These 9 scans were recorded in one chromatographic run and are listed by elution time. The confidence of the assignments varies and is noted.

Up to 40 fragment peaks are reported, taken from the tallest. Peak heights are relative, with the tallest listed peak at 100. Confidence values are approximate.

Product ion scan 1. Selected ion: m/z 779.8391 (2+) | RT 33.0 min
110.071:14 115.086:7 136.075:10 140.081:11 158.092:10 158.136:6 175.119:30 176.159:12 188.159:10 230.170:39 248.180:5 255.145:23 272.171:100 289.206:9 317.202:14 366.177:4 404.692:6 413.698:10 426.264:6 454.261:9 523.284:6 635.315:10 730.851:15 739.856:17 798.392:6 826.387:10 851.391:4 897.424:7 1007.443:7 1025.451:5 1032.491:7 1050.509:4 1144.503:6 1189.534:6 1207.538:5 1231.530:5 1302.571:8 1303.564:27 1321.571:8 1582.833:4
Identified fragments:
ion	m/z
y1	175.119
y2	272.171
y5	635.315
y7	851.391
b1	317.202
b2	454.261
y1-NH3	158.092
y2-NH3	255.145
y9-H3PO4	1007.443
y10-H3PO4	1144.503
b3-H3PO4	523.284
b6-H3PO4	826.387
b6-H3PO4²⁺	413.698
b7-H3PO4	897.424
b9-H3PO4	1189.534
a1	289.206
a2	426.264
prec-H3PO4²⁺	730.851
immonium H	110.071
immonium Y	136.075
whole tag	230.170
Assignment: [+229.1629]-SHS[+79.9663]SSEAYEPR, likely / [+229.1629]-SHSS[+79.9663]SEAYEPR, unlikely
These differ only in where the modification sits.

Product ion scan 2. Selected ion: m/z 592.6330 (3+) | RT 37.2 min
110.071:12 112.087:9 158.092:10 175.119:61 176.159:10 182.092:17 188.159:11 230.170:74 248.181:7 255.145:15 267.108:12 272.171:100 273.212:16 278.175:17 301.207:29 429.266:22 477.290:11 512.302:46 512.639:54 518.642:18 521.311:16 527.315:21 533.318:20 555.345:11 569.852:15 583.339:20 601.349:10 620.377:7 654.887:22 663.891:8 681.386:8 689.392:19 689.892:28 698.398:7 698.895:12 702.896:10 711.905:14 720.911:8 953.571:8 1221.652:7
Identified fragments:
ion	m/z
y1	175.119
y2	272.171
b1	301.207
b2	429.266
b4	601.349
b5	698.398
y1-NH3	158.092
y2-NH3	255.145
b3-H2O	512.302
b4-H2O	583.339
b7-H3PO4²⁺	569.852
b8-H3PO4²⁺	620.377
a1	273.212
immonium R-NH3	112.087
whole tag	230.170
Assignment: [+229.1629]-AQTAPT[+79.9663]K[+229.1629]TS[+79.9663]PR, possible / [+229.1629]-AQTAPTK[+229.1629]T[+79.9663]S[+79.9663]PR, unlikely / [+229.1629]-AQT[+79.9663]APTK[+229.1629]TS[+79.9663]PR, unlikely
These differ only in where the modification sits.

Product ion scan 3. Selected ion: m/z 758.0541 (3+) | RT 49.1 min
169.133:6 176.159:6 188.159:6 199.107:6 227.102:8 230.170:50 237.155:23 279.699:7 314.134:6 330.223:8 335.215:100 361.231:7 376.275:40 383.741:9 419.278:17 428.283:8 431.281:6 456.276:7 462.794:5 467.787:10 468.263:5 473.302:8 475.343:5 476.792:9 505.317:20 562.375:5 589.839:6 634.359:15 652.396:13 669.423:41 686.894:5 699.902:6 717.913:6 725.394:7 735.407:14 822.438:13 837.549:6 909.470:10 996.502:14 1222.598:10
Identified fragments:
ion	m/z
y1	376.275
y2	505.317
y3	634.359
y4	735.407
y5	822.438
y6	909.470
y7	996.502
y9	1222.598
b2	473.302
b2²⁺	237.155
b2-NH3	456.276
b4-H3PO4	669.423
b4-H3PO4²⁺	335.215
b5-H3PO4²⁺	383.741
b7-H3PO4²⁺	476.792
b9-H3PO4²⁺	589.839
prec-H3PO4³⁺	725.394
int. PE-CO	199.107
int. PE	227.102
int. SPE	314.134
whole tag	230.170
Assignment: [+229.1629]-SRLT[+79.9663]PVSPESSSTEEK[+229.1629], confident
Mods: a TMT 6/10/11-plex tag on the N-terminus, phosphorylation on T4 and a TMT 6/10/11-plex tag on K16 | Elemental formula: C87[13C]8H161N22[15N]2O37P | Order not shown by the fragments: S1-R2, L3-S7, P8-E9

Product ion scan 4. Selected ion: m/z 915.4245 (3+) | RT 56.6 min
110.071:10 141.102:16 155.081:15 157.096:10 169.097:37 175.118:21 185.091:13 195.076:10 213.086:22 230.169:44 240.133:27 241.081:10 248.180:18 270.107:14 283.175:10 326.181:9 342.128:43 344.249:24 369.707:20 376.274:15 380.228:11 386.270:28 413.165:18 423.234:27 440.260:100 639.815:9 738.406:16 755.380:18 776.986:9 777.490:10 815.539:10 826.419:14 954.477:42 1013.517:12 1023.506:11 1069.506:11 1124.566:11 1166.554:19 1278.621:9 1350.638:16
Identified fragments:
ion	m/z
y1	175.118
y4	440.260
y6	755.380
y7	826.419
y9	954.477
y10	1069.506
y11	1166.554
y13	1350.638
b1	386.270
y3-NH3	326.181
y4-NH3	423.234
b5-H3PO4	738.406
b5-H3PO4²⁺	369.707
int. PA-CO	141.102
int. PG	155.081
int. SP-CO	157.096
int. PA	169.097
int. SP	185.091
int. PD	213.086
int. PDG	270.107
whole tag	230.169
Assignment: [+229.1629]-RPS[+79.9663]ADSESPGTPSPDGAAWEPPAR, probable
Mods: a TMT 6/10/11-plex tag on the N-terminus and phosphorylation on S3 | Elemental formula: C111[13C]4H176N32[15N]O43P | Order not shown by the fragments: P2-T11, P12-S13, G16-A17, W19-E20, P21-A23

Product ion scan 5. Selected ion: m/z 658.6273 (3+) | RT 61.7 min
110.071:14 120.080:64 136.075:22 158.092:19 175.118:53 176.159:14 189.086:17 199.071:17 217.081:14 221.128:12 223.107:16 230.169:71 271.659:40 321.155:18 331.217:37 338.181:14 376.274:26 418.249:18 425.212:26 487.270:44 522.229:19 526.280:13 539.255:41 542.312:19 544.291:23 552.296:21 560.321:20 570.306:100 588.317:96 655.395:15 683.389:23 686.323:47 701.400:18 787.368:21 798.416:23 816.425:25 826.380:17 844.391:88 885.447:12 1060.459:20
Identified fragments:
ion	m/z
y1	175.118
y2	338.181
y3	425.212
y4	539.255
y5	686.323
y6	787.368
y7	844.391
y9	1060.459
b1	331.217
b2	418.249
y1-NH3	158.092
y2-NH3	321.155
y4-NH3	522.229
y7-H2O	826.380
b3-H3PO4	487.270
b4-H3PO4	588.317
b5-H3PO4	701.400
b6-H3PO4	816.425
int. SE-CO	189.086
int. SE-H2O	199.071
int. SE	217.081
immonium F	120.080
immonium Y	136.075
whole tag	230.169
Assignment: [+229.1629]-TSS[+79.9663]TLDSEGTFNSYR, likely / [+229.1629]-TSST[+79.9663]LDSEGTFNSYR, unlikely
These differ only in where the modification sits.

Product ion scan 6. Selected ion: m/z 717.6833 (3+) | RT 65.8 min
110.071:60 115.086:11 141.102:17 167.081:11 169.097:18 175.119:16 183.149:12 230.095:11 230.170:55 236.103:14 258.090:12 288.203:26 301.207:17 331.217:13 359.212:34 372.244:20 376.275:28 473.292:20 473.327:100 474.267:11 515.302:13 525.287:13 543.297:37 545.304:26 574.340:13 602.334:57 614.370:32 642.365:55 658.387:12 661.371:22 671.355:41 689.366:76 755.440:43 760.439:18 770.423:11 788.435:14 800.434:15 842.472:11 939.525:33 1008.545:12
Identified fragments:
ion	m/z
y1	175.119
y2	288.203
y4	474.267
y5	545.304
y6	658.387
y7	755.440
y8	842.472
y9	939.525
b1	301.207
b2	372.244
b3	473.292
b4	602.334
b5	689.366
b6	788.435
y10-H3PO4	1008.545
b5-H2O	671.355
b6-H2O	770.423
a4	574.340
a5	661.371
a6	760.439
int. PC[+57.0215]-CO	230.095
int. PC[+57.0215]	258.090
whole tag	230.170
Assignment: [+229.1629]-AATESVPC[+57.0215]S[+79.9663]PSPLAGEIR, confident
Mods: a TMT 6/10/11-plex tag on the N-terminus, carbamidomethylation on C8 and phosphorylation on S9 | Elemental formula: C85[13C]4H149N23[15N]O33PS | Order not shown by the fragments: P7-S9, G15-E16

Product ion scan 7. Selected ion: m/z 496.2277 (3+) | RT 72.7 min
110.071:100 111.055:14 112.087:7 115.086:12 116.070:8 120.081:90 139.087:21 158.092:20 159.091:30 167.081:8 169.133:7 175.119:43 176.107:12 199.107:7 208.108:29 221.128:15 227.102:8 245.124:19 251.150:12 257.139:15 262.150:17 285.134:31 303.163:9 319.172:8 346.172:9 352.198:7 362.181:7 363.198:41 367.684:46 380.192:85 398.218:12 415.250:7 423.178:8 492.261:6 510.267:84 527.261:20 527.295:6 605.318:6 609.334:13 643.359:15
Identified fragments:
ion	m/z
y1	175.119
y2	262.150
y3	363.198
y4	510.267
y5	609.334
b3	380.192
b4	527.261
y1-NH3	158.092
y2-NH3	245.124
y3-NH3	346.172
y4-H2O	492.261
b3-H2O	362.181
a3	352.198
int. IH	251.150
int. HF-CO	257.139
int. HF	285.134
int. IHF	398.218
immonium H	110.071
immonium R-NH3	112.087
immonium F	120.081
Assignment: [+42.0106]-SIHFSS[+79.9663]PVFTSR, likely / [+42.0106]-SIHFS[+79.9663]SPVFTSR, unlikely
These differ only in where the modification sits.

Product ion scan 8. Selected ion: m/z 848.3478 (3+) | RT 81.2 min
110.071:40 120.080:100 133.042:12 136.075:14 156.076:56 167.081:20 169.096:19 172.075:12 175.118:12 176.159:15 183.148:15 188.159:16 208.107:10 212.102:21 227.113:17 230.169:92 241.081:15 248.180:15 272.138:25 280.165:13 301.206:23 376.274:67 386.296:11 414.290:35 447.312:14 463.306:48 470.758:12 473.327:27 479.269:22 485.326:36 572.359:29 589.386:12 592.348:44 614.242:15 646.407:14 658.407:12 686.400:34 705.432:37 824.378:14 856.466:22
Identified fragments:
ion	m/z
y1	156.076
y2	227.113
y5	614.242
y7	824.378
b1	301.206
b2	414.290
b3	485.326
b4	572.359
b5	686.400
b7-H3PO4	856.466
a2	386.296
a5	658.407
immonium H	110.071
immonium F	120.080
immonium C(cam)	133.042
whole tag	230.169
Assignment: [+229.1629]-ALASNT[+79.9663]SFFSGC[+57.0215]S[+79.9663]PIEEEAH, possible / [+229.1629]-ALASNTS[+79.9663]FFSGC[+57.0215]S[+79.9663]PIEEEAH, unlikely / [+229.1629]-ALASNT[+79.9663]SFFS[+79.9663]GC[+57.0215]SPIEEEAH, unlikely / [+229.1629]-ALASNTSFFS[+79.9663]GC[+57.0215]S[+79.9663]PIEEEAH, unlikely
These differ only in where the modification sits.

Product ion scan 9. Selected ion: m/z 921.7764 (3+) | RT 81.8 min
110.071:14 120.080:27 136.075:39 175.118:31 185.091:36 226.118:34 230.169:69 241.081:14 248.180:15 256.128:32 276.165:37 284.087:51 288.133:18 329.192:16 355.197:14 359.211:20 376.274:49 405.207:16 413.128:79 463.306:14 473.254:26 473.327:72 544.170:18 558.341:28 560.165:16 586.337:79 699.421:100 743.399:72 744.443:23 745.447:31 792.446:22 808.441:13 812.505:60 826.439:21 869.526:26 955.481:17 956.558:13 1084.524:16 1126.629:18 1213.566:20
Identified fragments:
ion	m/z
y1	175.118
y2	276.165
y3	405.207
y6	743.399
b1	359.211
b2	473.254
b3	586.337
b4	699.421
b5	812.505
b6	869.526
b7	956.558
y7-CH4SO	826.439
y8-CH4SO	955.481
y9-CH4SO	1084.524
y10-CH4SO	1213.566
b9-H2O	1126.629
a3	558.341
int. PQ	226.118
immonium Y	136.075
whole tag	230.169
Assignment: [+229.1629]-ENLLIGSTSY[+79.9663]VEEEM[+15.9949]PQIETR, possible / [+229.1629]-ENLLIGSTS[+79.9663]YVEEEM[+15.9949]PQIETR, unlikely / [+229.1629]-ENLLIGST[+79.9663]SYVEEEM[+15.9949]PQIETR, unlikely
These differ only in where the modification sits.

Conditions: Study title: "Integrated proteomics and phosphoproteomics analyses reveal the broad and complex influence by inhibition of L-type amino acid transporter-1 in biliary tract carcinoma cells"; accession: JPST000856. The sample was obtained from Homo sapiens. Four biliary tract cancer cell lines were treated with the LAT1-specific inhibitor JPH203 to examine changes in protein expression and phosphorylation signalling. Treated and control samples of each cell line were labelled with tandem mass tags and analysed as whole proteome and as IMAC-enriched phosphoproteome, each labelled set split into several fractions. The protease here was trypsin. Data acquired on Q Exactive.